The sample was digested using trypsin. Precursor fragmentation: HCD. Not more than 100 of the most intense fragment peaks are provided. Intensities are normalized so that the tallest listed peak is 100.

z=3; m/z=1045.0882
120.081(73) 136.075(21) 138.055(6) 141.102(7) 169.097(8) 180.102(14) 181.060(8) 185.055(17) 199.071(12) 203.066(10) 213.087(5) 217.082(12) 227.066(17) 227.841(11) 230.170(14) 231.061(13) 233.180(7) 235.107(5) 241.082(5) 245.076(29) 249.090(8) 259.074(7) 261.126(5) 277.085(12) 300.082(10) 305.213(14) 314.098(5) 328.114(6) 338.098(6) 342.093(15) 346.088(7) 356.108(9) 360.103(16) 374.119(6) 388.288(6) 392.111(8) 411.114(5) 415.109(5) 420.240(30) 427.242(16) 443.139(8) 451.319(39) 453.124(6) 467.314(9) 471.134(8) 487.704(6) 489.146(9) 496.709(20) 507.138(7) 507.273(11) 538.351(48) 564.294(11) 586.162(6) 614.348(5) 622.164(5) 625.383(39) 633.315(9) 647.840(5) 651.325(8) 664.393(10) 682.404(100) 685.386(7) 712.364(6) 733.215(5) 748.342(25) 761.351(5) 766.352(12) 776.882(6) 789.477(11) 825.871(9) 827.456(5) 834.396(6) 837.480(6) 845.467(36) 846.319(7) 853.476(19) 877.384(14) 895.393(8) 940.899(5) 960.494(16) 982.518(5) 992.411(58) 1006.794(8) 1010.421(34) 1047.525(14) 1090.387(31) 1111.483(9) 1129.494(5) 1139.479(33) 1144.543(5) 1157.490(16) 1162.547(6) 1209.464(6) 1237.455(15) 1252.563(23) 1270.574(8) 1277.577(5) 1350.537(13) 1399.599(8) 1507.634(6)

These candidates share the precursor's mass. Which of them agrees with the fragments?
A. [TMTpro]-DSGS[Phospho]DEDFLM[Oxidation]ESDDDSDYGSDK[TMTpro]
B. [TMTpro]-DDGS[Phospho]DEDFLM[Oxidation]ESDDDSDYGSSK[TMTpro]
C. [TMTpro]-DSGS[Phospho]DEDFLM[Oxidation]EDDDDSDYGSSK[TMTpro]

Answer: C, [TMTpro]-DSGS[Phospho]DEDFLM[Oxidation]EDDDDSDYGSSK[TMTpro].

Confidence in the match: 99%
Fragment ions:
120.08  imm(F)
136.08  imm(Y)
185.06  int. DS-H2O
203.07  int. DS
217.08  int. DE-CO
227.07  int. DE-H2O
231.06  int. DD
245.08  int. DE
249.09  int. M[Oxidation]E-CO
259.07  int. M[Oxidation]E-H2O
261.13  int. LM[Oxidation]
277.09  int. M[Oxidation]E
305.21  whole tag
342.09  int. DED-H2O
346.09  int. DDD
360.10  int. DED
392.11  int. M[Oxidation]ED
420.24  b1
451.32  y1
507.14  int. M[Oxidation]EDD
507.27  b2
538.35  y2
564.29  b3
625.38  y3
633.32  b4-H3PO4
664.39  y4-H2O
682.40  y4
748.34  b5-H3PO4
827.46  y5-H2O
845.47  y5
846.32  b5
877.38  b6-H3PO4
960.49  y6
992.41  b7-H3PO4
1047.53  y7
1090.39  b7
1139.48  b8-H3PO4
1144.54  y8-H2O
1162.55  y8
1209.46  a8
1237.46  b8
1252.56  b9-H3PO4
1277.58  y9
1350.54  b9
1399.60  b10-H3PO4
1507.63  y11